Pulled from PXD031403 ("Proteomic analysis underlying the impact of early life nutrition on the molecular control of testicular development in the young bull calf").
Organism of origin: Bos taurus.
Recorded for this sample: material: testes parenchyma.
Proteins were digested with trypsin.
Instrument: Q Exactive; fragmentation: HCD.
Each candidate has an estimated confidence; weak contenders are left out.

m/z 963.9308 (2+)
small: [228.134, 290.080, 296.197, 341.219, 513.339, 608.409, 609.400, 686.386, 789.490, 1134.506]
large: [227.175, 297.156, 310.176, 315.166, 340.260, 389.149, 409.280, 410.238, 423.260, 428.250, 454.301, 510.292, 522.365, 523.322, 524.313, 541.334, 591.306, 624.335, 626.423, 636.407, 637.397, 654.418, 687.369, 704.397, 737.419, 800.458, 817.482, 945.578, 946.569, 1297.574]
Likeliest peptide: C(cam)EVLQYSAWEAQDAEK (prob. 0.90)
Mods: carbamidomethylation on C1; Bonds covered: 4 of 15; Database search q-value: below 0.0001; Organism: Bos taurus; Neutral mass: 1925.847 Da; Order taken from the database: C1-E2, L4-Q5, S7-K16
Fragment ions: 290.080 b2; 389.149 b3; 1134.506 y10; 1297.574 y11